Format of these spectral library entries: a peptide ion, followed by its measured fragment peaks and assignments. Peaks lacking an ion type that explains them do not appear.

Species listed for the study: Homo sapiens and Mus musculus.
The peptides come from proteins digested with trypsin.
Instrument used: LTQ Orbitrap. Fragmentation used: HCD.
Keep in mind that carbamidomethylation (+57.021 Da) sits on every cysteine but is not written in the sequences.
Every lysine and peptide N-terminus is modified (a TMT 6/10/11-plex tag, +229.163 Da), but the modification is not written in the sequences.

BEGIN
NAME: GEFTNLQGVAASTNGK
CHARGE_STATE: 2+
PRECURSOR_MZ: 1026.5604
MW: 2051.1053
     peak_mz           RA   Annotation
======================================
     216.097           37  internal-TN
     228.134           33  internal-NL
     230.170          999   intact tag
     259.196           62           a1
     287.191          140           b1
     299.171           31 internal-LQG
     363.166           31 internal-FTN
     376.275          227           y1
     388.239          284           a2
     416.234          574           b2
     433.297          274           y2
     530.313           51       y3-NH3
     535.307          240           a3
     547.339          207           y3
     563.302          366           b3
     636.354          177           a4
     646.338           65       b4-H2O
     648.386          183           y4
     664.349          324           b4
     735.418          274           y5
     750.396          206           a5
     760.380           95       b5-H2O
     761.364           34       b5-NH3
     778.392          832           b5
     806.455          215           y6
     859.480           37       y7-H2O
     860.466           36       y7-NH3
     863.480          231           a6
     877.492          285           y7
     891.476          314           b6
     976.559           71           y8
     991.538           79           a7
    1002.507           42       b7-NH3
    1018.044           44 parent-NH3++
    1019.534          339           b7
    1033.581          252           y9
    1059.527           73       b8-NH3
    1076.554          360           b8
    1144.614           83      y10-NH3
    1147.628          113           a9
    1158.594           39       b9-NH3
    1161.639           87          y10
    1175.622          193           b9
    1246.658          149          b10
    1274.724           46          y11
    1317.697           47          b11
    1388.761           39          y12
END
Confidence: almost certain